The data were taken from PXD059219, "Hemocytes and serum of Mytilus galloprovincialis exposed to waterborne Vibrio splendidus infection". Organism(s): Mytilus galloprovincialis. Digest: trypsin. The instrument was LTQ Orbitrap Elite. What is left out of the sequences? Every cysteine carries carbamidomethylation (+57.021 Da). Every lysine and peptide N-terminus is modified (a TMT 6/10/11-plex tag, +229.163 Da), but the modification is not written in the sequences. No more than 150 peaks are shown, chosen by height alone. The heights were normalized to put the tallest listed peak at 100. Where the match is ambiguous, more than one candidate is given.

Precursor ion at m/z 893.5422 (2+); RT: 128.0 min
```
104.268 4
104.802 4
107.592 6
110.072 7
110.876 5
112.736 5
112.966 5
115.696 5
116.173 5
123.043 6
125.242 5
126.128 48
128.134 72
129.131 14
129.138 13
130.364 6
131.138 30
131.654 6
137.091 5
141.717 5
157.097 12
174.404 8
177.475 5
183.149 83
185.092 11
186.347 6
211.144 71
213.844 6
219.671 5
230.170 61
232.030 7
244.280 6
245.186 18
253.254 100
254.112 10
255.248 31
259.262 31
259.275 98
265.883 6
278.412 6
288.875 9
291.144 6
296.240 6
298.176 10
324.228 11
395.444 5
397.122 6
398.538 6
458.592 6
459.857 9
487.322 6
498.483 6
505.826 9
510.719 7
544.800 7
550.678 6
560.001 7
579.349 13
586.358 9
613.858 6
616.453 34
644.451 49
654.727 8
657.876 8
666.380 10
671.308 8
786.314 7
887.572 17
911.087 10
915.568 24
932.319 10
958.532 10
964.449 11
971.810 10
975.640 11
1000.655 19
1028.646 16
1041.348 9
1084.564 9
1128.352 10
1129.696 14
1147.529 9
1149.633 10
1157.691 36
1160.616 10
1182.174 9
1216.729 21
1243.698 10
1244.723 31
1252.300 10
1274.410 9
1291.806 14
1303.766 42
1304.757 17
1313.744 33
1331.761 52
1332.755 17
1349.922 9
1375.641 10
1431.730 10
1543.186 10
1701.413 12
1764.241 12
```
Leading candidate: GKPSSIESSPIIL (confidence 0.99)
Mods: only the fixed ones; Molecular formula: C75[13C]8H142N16[15N]2O24; Intensity explained: 43%; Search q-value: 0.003; Protein match: Superoxide dismutase, Cu-Zn family (MGAL_10B006249, A0A8B6H5V4); Protein positions: 37-49; Termini: one end was not made by the enzyme; Order taken from the database: G1-K2, P3-S5, P10-I11
Ion assignments: 128.134: tag reporter | 230.170: tag ion | 1331.761: b9 | 644.451: b2 | 126.128: tag reporter | 1303.766: a9 | 1157.691: b7 | 616.453: a2 | 1313.744: b9-H2O | 1244.723: b8 | 131.138: tag reporter | 915.568: b5 | 1216.729: a8 | 1000.655: a6 | 245.186: y2 | 887.572: a5 | 1332.755: b9 isotope | 1028.646: b6 | 129.131: tag reporter | 1129.696: a7 | 129.138: tag reporter | 579.349: b7 2+ | 324.228: internal PII | 666.380: b9 2+ | 298.176: internal SPI | 505.826: b6-H2O 2+ | 613.858: b8-H2O 2+